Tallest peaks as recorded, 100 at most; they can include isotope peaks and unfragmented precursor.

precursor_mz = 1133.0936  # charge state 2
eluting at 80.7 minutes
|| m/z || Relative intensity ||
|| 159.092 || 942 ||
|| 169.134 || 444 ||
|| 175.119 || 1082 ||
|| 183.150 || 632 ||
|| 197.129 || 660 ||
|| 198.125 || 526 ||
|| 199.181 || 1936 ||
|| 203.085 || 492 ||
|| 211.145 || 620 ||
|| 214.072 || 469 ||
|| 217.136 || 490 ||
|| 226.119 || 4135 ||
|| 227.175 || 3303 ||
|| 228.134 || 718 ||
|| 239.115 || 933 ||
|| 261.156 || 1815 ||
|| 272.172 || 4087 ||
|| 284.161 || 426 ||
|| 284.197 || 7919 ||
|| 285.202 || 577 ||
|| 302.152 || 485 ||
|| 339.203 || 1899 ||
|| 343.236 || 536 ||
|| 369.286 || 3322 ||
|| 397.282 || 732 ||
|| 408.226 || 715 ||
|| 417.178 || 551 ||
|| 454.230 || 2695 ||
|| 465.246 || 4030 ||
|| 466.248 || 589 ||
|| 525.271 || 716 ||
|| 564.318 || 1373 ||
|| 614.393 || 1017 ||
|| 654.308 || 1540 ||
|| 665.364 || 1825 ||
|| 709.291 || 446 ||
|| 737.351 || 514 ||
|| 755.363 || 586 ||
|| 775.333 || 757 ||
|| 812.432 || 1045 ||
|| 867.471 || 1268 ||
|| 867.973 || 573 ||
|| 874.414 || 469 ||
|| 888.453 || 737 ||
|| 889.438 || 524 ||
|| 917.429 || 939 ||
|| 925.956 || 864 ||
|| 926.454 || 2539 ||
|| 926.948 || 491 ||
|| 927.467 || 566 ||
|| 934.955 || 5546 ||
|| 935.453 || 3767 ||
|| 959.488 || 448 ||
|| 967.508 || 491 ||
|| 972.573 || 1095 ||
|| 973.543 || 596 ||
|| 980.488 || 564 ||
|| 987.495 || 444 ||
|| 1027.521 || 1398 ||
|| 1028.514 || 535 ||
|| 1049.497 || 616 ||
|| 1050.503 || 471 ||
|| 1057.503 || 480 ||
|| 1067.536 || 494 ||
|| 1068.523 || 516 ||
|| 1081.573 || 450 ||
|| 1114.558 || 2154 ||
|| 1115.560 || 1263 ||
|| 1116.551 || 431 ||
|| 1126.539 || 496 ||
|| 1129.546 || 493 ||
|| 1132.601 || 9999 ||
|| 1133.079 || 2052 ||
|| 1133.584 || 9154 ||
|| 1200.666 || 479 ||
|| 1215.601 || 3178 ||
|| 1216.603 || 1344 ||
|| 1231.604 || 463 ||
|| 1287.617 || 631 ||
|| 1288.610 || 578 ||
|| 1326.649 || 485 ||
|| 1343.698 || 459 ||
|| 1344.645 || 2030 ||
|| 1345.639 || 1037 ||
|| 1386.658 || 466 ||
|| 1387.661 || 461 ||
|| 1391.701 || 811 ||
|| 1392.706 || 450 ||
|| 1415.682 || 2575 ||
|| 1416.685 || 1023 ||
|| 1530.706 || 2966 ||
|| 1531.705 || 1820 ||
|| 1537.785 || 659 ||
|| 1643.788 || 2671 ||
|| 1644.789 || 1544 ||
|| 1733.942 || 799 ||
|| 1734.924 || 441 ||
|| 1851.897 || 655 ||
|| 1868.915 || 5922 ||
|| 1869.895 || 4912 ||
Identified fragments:
m/z 261.156: y3 +GGK
m/z 408.226: y4 +F
m/z 465.246: y5 +G
m/z 564.318: y6 +V
m/z 665.364: y7 +T
m/z 812.432: y8 +F
m/z 1027.521: y10 +TN
m/z 1114.558: y11 +S
m/z 1215.601: y12 +T
m/z 1344.645: y13 +E
m/z 1415.682: y14 +A
m/z 1530.706: y15 +D
m/z 1643.788: y16 +L
m/z 1868.915: y18 +PQ
m/z 934.955: y18^2
m/z 227.175: b2 +LL
m/z 284.197: b3 +G
m/z 397.282: b4 +I
m/z 925.956: y18-18^2
m/z 1067.536: y21-18^2
m/z 199.181: a2
m/z 369.286: a4
m/z 183.150: internal IP-28
m/z 198.125: internal PQ-28
m/z 211.145: internal IP
m/z 226.119: internal PQ
m/z 339.203: internal IPQ
m/z 454.230: internal PQLD
m/z 525.271: internal PQLDA
m/z 654.308: internal PQLDAE
m/z 285.202: b3 13C
m/z 466.248: y5 13C
m/z 935.453: y18^2 13C
m/z 1115.560: y11 13C
m/z 1216.603: y12 13C
m/z 1345.639: y13 13C
m/z 1416.685: y14 13C
m/z 1531.705: y15 13C
m/z 1644.789: y16 13C
Shortlist:
1) LLGIPQLDAETSTNFTVGFGGK, 99%
Mods: none
Chemical formula: C102H161N25O33
Calculated mass: 2264.1689 Da
Share of listed intensity explained: 56%
Cleavages seen: 16 of 21
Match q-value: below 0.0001
Observed mass: 2264.173 Da
Order not fixed by the main ion series: P5-Q6, T13-N14, G20-K22

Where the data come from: The specimen is from Maribacter sp. MAR_2009_72. Sample details: strain: MAR_2009_72 (DSM 29384); material: cells; medium: HaHa_100V with 0.3 g/L casamino acids; treatment: galactose; dose: 2 g/L; time: harvest at OD600 0.25. The peptides come from proteins digested with trypsin. Peptides were fragmented with HCD and the spectra were recorded on Q Exactive HF.